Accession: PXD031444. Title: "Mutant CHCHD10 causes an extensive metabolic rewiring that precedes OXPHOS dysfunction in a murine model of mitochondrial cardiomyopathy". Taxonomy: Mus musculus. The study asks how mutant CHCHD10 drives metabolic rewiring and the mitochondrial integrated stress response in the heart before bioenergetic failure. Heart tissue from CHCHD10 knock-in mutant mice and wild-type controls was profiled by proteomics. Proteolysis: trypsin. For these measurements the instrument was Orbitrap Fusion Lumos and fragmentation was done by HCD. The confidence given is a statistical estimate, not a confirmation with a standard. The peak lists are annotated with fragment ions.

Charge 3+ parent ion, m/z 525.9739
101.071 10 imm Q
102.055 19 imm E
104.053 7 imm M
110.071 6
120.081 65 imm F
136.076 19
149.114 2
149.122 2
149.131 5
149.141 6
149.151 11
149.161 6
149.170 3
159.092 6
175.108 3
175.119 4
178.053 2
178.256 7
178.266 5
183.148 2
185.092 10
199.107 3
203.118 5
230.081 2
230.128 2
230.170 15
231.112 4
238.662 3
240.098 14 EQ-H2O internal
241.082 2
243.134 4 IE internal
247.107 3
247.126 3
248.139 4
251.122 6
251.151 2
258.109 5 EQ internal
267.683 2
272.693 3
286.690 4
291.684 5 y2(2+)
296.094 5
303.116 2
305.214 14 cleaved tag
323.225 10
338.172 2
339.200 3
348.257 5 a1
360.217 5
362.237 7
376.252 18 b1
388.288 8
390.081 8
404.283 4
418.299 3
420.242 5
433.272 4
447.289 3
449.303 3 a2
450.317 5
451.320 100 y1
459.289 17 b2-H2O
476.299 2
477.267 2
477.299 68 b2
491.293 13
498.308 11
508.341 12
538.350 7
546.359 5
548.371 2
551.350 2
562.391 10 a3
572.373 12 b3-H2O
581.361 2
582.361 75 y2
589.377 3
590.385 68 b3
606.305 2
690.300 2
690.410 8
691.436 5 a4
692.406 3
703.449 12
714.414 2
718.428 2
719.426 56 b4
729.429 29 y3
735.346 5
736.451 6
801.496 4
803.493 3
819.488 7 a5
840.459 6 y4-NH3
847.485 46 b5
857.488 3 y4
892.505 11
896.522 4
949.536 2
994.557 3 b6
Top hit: [TMTpro]-ATIEQFMK[TMTpro]
Confidence: confident, 99%
Competing matches: none in contention
PTMs: a TMTpro tag on the N-terminus and a TMTpro tag on K8
Formula: C59[13C]14H120N12[15N]4O19S
Cleavages seen: 7 of 7
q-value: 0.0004
Protein match: BAG family molecular chaperone regulator 1 (Bag1, Q60739)
Protein positions: 290-297
Residues the ladder does not order: none